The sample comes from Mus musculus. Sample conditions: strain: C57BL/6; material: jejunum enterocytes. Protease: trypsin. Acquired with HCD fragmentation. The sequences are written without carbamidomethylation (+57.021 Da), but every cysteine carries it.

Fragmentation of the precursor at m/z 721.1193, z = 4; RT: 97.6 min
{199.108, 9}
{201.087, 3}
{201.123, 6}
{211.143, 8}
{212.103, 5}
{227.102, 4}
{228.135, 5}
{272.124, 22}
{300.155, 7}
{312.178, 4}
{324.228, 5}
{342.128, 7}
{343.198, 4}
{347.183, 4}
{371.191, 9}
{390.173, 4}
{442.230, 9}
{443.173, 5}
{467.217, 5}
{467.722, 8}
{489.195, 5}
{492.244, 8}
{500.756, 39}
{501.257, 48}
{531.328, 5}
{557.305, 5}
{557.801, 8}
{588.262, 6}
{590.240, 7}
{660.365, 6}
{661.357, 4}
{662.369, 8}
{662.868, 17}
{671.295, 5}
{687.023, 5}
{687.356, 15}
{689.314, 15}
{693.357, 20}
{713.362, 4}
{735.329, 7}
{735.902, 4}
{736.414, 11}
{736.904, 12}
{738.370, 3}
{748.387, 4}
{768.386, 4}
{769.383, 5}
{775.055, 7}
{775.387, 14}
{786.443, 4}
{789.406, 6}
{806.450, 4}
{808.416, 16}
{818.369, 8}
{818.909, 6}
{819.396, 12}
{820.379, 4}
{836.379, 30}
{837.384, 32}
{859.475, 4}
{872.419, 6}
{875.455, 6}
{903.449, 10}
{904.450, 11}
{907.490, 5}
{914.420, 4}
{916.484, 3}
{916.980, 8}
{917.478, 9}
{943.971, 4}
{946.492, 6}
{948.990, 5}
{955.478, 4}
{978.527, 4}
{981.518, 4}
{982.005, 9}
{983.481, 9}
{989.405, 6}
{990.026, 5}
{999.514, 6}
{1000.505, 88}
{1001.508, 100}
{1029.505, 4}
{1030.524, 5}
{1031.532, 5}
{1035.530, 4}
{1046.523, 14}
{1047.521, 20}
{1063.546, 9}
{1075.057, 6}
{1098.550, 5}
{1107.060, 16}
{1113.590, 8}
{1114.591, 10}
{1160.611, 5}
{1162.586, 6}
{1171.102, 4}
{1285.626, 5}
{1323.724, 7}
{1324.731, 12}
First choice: AAEVAVQSGATFITHLFNAM[+15.9949]LPFHHR (confidence 99%)
Molecular formula: C131H197N37O35S | Monoisotopic mass: 2880.4494 Da | Precursor error: -0.4 ppm | Explained intensity: 17% | Cleavages seen: 15 of 25 | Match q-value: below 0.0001 | From protein: N-acetylglucosamine-6-phosphate deacetylase (Amdhd2, Q8JZV7) | Location: 218-243 | Species: Mus musculus | Precursor neutral mass: 2880.448 Da
Peak assignments: b3 at 272.124; y2 at 312.178; a4 at 343.198; y5²⁺ at 347.183; b4 at 371.191; b5 at 442.230; y5 at 693.357; y19³⁺ at 738.370; y12²⁺ at 768.386; y6-NH3 at 789.406; y6 at 806.450; y13²⁺ at 818.909; y14²⁺ at 875.455; y15²⁺ at 948.990; y16²⁺ at 999.514; b20-H2O²⁺ at 1029.505; y18²⁺ at 1063.546; y19-CH4SO²⁺ at 1075.057; y19-NH3²⁺ at 1098.550; y19²⁺ at 1107.060; y20-NH3²⁺ at 1162.586; y20²⁺ at 1171.102; y10 at 1285.626